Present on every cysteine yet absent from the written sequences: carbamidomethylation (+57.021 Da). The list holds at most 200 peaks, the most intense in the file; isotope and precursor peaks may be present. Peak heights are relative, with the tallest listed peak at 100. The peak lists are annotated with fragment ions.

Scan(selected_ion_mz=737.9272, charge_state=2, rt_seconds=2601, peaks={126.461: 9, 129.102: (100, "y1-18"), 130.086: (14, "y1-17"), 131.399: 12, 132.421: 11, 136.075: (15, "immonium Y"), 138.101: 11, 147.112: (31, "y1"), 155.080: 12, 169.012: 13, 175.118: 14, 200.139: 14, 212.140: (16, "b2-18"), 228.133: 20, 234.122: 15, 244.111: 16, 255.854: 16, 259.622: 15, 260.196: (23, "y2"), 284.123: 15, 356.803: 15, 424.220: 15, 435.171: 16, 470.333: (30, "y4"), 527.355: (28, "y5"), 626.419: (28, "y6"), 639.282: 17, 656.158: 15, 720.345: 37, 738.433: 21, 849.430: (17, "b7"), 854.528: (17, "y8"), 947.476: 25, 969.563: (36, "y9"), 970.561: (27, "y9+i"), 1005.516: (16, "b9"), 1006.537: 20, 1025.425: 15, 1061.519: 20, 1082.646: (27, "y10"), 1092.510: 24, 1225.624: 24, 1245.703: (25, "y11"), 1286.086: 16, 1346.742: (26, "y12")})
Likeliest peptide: KTYIDEVVGPLLK (prob. 99%)
Formula: C69H115N15O20; Calculated monoisotopic mass: 1473.8443 Da; Mass error: -3.0 ppm; Intensity explained: 50%; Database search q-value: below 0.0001; Protein's organism: Flavobacterium johnsoniae; Residues the ladder does not order: E6-V7, P10-L11

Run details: The biological material was derived from Flavobacterium johnsoniae UW101. Sample conditions: strain: UW101; extract: SDS-PAGE gel bands, trypsin digest. Protease used: trypsin. The peptides were measured on Orbitrap Fusion Lumos.